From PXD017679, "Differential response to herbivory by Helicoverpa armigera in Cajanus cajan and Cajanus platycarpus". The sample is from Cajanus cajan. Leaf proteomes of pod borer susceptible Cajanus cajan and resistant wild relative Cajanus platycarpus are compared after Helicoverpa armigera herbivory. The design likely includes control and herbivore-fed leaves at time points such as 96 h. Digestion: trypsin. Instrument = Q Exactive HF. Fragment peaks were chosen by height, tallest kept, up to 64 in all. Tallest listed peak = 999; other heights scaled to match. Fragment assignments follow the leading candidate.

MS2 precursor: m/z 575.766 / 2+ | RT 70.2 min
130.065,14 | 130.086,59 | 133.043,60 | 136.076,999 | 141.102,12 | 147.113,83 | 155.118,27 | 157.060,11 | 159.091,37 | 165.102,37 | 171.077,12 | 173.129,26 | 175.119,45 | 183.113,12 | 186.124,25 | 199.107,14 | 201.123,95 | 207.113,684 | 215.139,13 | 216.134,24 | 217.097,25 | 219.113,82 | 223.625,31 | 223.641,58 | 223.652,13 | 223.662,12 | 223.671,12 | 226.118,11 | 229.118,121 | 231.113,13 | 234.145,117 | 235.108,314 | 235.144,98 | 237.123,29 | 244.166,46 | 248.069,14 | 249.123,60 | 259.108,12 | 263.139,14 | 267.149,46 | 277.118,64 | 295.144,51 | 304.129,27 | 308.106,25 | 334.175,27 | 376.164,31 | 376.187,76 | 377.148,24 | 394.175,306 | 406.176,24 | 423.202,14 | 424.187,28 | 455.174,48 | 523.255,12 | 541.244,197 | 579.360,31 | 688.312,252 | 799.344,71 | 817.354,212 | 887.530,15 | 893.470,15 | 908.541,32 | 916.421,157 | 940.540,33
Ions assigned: 147.113: y1 +K; 234.145: y2 +S; 394.175: y3 +C(cam); 541.244: y4 +F; 688.312: y5 +F; 817.354: y6 +E; 916.421: y7 +V; 235.108: b2 +AY; 334.175: b3 +V; 130.086: y1-NH3; 216.134: y2-H2O; 376.164: y3-H2O; 377.148: y3-NH3; 799.344: y6-H2O; 217.097: b2-H2O; 207.113: a2; 201.123: internal VE-CO; 229.118: internal VE; 235.144: internal YV-CO; 248.069: internal C(cam)S; 249.123: internal EF-CO; 259.108: internal EF-H2O; 263.139: internal YV; 267.149: internal FF-CO; 277.118: internal EF; 295.144: internal FF; 308.106: internal FC(cam); 376.187: internal VEF; 406.176: internal EFF-H2O; 424.187: internal EFF; 455.174: internal FFC(cam); 523.255: internal VEFF; 133.043: immonium C(cam); 136.076: immonium Y
Peptide call: AYVEFFC(cam)SK
Conf.: 99%
Modifications: carbamidomethylation on C7; Calculated mass: 1149.5165 Da; Protein: Methylenetetrahydrofolate reductase (KK1_032039, A0A151RV29); Observed mass: 1149.517 Da